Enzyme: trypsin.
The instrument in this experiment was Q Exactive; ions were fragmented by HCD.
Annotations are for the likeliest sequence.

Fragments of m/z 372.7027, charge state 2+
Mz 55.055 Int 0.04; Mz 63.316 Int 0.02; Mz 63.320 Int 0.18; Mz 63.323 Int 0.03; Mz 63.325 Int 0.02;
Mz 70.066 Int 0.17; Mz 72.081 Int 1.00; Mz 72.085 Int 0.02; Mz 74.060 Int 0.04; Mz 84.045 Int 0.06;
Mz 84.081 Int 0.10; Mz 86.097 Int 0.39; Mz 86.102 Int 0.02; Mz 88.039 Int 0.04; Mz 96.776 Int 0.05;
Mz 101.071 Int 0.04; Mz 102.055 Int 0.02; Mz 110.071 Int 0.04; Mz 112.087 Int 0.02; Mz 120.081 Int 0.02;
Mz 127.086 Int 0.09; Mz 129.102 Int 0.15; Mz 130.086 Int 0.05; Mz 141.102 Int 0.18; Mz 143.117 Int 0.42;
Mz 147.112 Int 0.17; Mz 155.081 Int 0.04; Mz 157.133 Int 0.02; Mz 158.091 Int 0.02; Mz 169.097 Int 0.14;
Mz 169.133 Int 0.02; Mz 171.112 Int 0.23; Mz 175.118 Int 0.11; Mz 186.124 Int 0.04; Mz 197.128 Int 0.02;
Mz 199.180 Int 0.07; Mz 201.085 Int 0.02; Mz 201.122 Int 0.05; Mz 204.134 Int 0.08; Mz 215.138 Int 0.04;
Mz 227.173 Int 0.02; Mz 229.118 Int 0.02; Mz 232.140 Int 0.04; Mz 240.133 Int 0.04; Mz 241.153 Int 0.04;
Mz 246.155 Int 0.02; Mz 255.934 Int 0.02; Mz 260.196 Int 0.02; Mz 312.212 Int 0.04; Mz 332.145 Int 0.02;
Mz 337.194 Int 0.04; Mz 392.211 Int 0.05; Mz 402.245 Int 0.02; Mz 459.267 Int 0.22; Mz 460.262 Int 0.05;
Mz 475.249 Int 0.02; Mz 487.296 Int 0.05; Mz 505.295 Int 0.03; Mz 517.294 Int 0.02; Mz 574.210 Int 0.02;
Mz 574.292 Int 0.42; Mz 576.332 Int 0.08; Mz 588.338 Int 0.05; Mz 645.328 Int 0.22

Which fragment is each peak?
y1	175.118
y2	232.140
y4	402.245
y5	459.267
y6	574.292
y7	645.328
b2	171.112
y1-17	158.091
a2	143.117
imm. V	72.081
imm. L/I	86.097
imm. D	88.039
imm. R-17	112.087

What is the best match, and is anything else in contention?
* VADGGIGR (0.99)

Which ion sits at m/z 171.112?
The ion observed at m/z 171.112 is b2. It represents the first 2 residues (VA), charge 1+.